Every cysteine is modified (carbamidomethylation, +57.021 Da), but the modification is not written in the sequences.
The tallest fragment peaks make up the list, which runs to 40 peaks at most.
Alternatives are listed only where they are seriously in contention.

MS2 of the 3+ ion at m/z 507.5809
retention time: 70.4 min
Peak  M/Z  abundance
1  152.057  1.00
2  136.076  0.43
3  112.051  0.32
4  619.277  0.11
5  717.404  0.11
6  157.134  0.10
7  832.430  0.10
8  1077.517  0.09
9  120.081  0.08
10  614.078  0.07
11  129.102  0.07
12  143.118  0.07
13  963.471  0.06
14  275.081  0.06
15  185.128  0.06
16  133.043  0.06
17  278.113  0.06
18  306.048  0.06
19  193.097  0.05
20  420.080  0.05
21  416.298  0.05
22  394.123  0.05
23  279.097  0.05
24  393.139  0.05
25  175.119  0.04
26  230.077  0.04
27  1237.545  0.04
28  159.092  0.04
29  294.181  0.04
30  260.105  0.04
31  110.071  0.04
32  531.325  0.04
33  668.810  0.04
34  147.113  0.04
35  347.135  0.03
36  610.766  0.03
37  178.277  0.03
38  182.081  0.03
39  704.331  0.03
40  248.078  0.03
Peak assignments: 129.102 (y1-H2O) | 133.043 (C(cam) immonium) | 147.113 (y1) | 157.134 (a2) | 159.092 (W immonium) | 185.128 (b2) | 416.298 (y3) | 531.325 (y4) | 610.766 (y9-NH3(2+)) | 619.277 (y9(2+)) | 668.810 (y10(2+)) | 704.331 (y11(2+)) | 717.404 (y5) | 832.430 (y6) | 963.471 (y7) | 1077.517 (y8) | 1237.545 (y9)
Best hit: LAVCNMDWDRLK - confident, 99%
PTMs: only the fixed ones
Chemical formula: C65H105N19O19S2
Monoisotopic mass: 1519.7276 Da
Bond coverage: 10 of 11
Species: Mus musculus
Observed mass: 1519.721 Da
Residues the ladder does not order: R10-L11

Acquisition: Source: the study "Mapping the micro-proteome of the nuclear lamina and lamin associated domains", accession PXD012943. In terms of species, the sample is from Mus musculus. Proximity labelling (BioID with BioSITe peptide enrichment) in mouse fibroblasts maps proteins at the nuclear lamina and lamin-associated domains (LADs). Cells expressing BirA-m6A-tracer with DD-Dam-LMNB1 were grown with or without shield-1 ligand, and compared with LAP2β-BioID and BirA-m6A-tracer-only controls. Nuclei isolated, lysed in urea, trypsin digested, biotinylated peptides enriched with anti-biotin antibody (BioSITe), C18 desalted; nanoLC-MS/MS on Orbitrap Fusion Lumos, 95 min gradient, HCD. Proteins were subjected to digestion with trypsin. These are HCD spectra.